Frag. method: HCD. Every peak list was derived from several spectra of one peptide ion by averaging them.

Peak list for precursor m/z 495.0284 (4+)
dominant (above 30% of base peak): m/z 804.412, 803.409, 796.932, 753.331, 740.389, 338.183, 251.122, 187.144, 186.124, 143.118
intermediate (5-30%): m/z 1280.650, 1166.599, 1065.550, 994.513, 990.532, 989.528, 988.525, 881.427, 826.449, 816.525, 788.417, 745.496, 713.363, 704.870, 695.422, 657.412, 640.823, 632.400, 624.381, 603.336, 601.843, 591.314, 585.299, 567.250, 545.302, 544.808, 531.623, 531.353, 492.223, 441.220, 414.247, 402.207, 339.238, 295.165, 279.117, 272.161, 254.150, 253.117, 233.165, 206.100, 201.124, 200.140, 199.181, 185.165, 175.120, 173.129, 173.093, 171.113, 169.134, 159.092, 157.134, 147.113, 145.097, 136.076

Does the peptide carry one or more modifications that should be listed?
No, none.

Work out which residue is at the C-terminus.
The residue is arginine (R).

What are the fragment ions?
175.12 (y1 +R), 338.18 (y2 +Y), 567.25 (y4 +ND), 753.33 (y5 +W), 881.43 (y6 +K), 441.22 (y6(2+)), 994.51 (y7 +I), 1065.55 (y8 +A), 1166.60 (y9 +T), 1280.65 (y10 +N), 640.82 (y10(2+)), 704.87 (y11(2+) +K), 740.39 (y12(2+) +A), 796.93 (y13(2+) +L), 531.62 (y13(3+)), 171.11 (b2 +GI), 272.16 (b3 +T), 788.42 (y13-NH3(2+)), 254.15 (b3-H2O), 143.12 (a2), 145.10 (internal-TA-CO), 173.09 (internal-TA), 200.14 (internal-AK), 136.08 (imm(Y)), 159.09 (imm(W))

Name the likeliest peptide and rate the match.
1) GITILAKNTAIKWNDYR, probability 0.99

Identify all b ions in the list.
b2 and b3.

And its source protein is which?
Large ribosomal subunit assembly factor BipA (bipA, P0DTT0), residues 53 to 69.

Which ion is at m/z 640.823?
m/z 640.823 = y10(2+); the last 10 residues (NTAIKWNDYR), charge 2+.